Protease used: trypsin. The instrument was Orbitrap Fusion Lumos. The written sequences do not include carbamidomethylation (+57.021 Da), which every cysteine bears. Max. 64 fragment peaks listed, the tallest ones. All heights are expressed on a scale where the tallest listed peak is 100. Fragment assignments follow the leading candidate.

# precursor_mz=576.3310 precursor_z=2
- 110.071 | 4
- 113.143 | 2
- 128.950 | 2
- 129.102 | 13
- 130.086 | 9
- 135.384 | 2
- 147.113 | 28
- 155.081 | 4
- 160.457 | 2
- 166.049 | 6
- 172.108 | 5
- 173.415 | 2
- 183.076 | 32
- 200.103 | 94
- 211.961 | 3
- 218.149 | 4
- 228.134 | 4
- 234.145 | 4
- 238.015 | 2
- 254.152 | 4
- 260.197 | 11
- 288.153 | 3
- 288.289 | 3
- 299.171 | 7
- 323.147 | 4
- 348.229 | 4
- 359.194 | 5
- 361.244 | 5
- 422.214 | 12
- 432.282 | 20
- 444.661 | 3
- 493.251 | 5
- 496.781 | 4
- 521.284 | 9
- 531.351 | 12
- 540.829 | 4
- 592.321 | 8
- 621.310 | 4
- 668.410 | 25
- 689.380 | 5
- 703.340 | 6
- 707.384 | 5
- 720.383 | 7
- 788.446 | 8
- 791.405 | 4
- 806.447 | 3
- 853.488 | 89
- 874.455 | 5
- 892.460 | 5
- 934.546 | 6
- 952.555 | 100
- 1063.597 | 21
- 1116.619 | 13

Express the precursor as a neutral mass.
Result 1150.647 Da; calc: (m/z − 1.00728) × 2.

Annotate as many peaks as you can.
{"y9": 952.555, "b2": 200.103, "y8": 853.488, "b2-NH3": 183.076, "y1": 147.113, "y6": 668.410, "y10-NH3": 1063.597, "y4": 432.282, "y1-H2O": 129.102, "internal VGQH": 422.214, "y5": 531.351, "y2": 260.197, "y1-NH3": 130.086, "b3": 299.171, "b7": 720.383, "y9-H2O": 934.546, "b9-H2O": 874.455, "b9": 892.460, "y3": 361.244, "a2": 172.108, "internal GQH": 323.147, "b6": 621.310, "imm(H)": 110.071, "internal QV": 228.134}

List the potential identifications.
AQVGQHVATLK
Probability correct: 99%